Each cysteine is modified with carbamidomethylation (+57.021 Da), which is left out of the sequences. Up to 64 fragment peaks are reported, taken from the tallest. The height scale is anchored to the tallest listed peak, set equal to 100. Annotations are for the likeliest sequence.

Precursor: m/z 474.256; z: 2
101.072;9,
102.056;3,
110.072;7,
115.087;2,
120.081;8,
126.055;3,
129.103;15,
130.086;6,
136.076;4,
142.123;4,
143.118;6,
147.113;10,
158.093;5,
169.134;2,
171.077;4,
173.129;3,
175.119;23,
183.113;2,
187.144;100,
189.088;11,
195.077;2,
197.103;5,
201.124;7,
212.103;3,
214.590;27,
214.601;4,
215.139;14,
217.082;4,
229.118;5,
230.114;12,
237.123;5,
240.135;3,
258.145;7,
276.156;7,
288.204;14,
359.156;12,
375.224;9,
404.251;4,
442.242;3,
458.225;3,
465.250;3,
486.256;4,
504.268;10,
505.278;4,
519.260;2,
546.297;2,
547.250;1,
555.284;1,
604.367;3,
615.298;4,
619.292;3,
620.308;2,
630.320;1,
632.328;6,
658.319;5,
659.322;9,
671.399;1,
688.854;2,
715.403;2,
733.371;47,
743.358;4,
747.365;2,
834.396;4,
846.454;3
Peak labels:
mz,ion
147.113,y1
276.156,y2
375.224,y3
504.268,y4
632.328,y5
733.371,y6
846.454,y7
215.139,b2
129.103,y1-18
130.086,y1-17
258.145,y2-18
486.256,y4-18
615.298,y5-17
555.284,b5-18
187.144,a2
465.250,precursor-18(2+)
201.124,internal EV-28
212.103,internal TQ-18
229.118,internal EV
230.114,internal TQ
359.156,internal TQE
458.225,internal TQEV
101.072,immonium Q
102.056,immonium E
Best candidate: TLTQEVEK
Probability correct: 99%
Calculated mass: 946.4971 Da | Share of listed intensity explained: 60% | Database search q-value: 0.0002

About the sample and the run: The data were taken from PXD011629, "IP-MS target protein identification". The sample: material: SDS-PAGE gel band of immunoprecipitate; treatment: immunoprecipitation with monoclonal antibody; extract: antibody pull-down, in-gel digest. Protease used: trypsin. Dissociation method: HCD.